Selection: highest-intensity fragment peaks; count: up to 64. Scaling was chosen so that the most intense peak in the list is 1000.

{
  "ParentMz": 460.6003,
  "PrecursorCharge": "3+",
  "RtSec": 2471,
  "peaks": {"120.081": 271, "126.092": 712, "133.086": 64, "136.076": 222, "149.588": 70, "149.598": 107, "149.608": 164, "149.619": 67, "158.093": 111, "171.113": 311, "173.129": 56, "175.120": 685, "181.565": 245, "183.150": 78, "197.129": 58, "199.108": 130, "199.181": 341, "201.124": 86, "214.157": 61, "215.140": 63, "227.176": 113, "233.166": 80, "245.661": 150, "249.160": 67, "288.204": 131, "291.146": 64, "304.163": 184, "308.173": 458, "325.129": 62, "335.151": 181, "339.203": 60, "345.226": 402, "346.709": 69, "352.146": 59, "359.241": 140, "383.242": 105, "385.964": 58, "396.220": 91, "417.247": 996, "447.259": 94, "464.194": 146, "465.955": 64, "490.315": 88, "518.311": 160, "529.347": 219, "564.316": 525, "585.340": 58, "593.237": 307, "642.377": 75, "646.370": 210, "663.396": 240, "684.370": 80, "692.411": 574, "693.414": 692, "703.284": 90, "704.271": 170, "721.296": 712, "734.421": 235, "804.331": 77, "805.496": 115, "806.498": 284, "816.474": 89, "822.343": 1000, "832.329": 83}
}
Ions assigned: 175.120 is y1 | 304.163 is y2 | 417.247 is y3 | 564.316 is y4 | 734.421 is y5 | 308.173 is b2 | 518.311 is b4 | 646.370 is b5 | 816.474 is b6 | 158.093 is y1-17 | 291.146 is b2-17 | 490.315 is a4 | 339.203 is int. PIQ | 120.081 is imm. F | 126.092 is imm. K(ac)-17
Possible identities:
1) K(+42.01)HPIQK(+42.01)FIER - 0.90
Mods: acetylation on K1 and acetylation on K6
Formula: C64H102N18O16
Calculated monoisotopic mass: 1378.7721 Da
Explained intensity: 35%
Bonds covered: 7 of 9

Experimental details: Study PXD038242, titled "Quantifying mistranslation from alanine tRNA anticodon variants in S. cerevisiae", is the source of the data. Sample from Saccharomyces cerevisiae. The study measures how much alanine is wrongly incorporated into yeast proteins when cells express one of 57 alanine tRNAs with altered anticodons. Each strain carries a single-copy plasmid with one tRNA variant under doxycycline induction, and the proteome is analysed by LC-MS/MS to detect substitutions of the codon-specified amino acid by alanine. The peptides result from digestion with trypsin. Fragment spectra were generated by HCD and measured on Orbitrap Eclipse.